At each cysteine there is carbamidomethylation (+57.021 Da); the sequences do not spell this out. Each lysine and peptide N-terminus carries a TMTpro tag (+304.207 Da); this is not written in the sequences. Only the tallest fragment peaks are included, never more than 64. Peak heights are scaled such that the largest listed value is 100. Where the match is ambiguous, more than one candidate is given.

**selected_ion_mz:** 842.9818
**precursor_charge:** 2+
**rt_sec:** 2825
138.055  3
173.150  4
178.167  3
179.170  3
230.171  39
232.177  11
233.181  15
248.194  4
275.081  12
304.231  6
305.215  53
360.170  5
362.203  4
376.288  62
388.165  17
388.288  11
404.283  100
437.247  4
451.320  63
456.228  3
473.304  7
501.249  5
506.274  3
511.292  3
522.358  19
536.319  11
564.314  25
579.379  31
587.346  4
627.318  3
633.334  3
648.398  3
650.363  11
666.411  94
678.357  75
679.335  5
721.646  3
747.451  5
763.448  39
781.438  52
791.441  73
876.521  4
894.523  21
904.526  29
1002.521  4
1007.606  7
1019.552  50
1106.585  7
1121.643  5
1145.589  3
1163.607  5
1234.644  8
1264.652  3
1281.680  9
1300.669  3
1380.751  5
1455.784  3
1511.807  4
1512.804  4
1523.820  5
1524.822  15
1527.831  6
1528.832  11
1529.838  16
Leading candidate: VCNLIDSGAK [0.99]
Mods: only the fixed ones; Calculated mass: 1683.9475 Da; Mass error: +0.9 ppm; Backbone bonds with an ion: 9 of 9; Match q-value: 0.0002; Protein: Methylmalonate-semialdehyde/malonate-semialdehyde dehydrogenase [acylating], mitochondrial (Aldh6a1, Q02253); Species: Rattus norvegicus; Neutral mass: 1683.949 Da; Stretches of unproven order: none
Labelled peaks: 451.320 [y1], 522.358 [y2], 579.379 [y3], 666.411 [y4], 781.438 [y5], 894.523 [y6], 1007.606 [y7], 1121.643 [y8], 1281.680 [y9], 404.283 [b1], 564.314 [b2], 678.357 [b3], 791.441 [b4], 904.526 [b5], 1019.552 [b6], 1106.585 [b7], 1163.607 [b8], 1234.644 [b9], 648.398 [y4-18], 1264.652 [y9-17], 1002.521 [b6-17], 1145.589 [b8-18], 376.288 [a1], 536.319 [a2], 650.363 [a3], 763.448 [a4], 275.081 [internal-CN], 388.165 [internal-CNL], 501.249 [internal-CNLI], 305.215 [tag ion]

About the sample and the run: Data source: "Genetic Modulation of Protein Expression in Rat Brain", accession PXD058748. The sample under study is from Rattus norvegicus. The sample: material: whole brain. Cleaved with trypsin. Tandem mass spectra were obtained on Orbitrap Fusion by means of HCD fragmentation.